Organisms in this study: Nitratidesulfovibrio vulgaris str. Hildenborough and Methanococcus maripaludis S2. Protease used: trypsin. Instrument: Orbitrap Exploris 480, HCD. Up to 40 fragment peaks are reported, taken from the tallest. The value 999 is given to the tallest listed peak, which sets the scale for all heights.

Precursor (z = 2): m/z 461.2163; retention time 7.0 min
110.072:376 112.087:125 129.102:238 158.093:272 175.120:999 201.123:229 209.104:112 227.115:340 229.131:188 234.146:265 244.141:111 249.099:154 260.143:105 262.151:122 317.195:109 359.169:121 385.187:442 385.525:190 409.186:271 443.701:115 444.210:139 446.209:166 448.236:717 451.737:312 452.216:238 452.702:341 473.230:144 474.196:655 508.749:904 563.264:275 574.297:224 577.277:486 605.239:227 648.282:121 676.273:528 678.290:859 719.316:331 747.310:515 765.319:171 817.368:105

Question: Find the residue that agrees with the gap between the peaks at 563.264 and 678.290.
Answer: A difference of 115.026 is observed; it matches aspartate (D), residue mass 115.027.

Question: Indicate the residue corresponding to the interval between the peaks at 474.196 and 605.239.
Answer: The spacing comes out at 131.043. That corresponds to methionine (M), residue mass 131.040.

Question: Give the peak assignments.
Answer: 175.12 (y1 +R) | 317.20 (y3 +AA) | 448.24 (y4 +M) | 563.26 (y5 +D) | 678.29 (y6 +D) | 244.14 (b2 +SR) | 359.17 (b3 +D) | 474.20 (b4 +D) | 605.24 (b5 +M) | 676.27 (b6 +A) | 747.31 (b7 +A) | 158.09 (y1-NH3) | 229.13 (y2-NH3) | 817.37 (y7-NH3) | 409.19 (y7-NH3²⁺) | 227.12 (b2-NH3) | 648.28 (a6) | 719.32 (a7) | 452.70 (parent-NH3²⁺) | 112.09 (imm. R-NH3)

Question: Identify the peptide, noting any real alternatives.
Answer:
- SRDDMAAR [0.99]

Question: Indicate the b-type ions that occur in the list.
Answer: b2, b3, b4, b5, b6 and b7.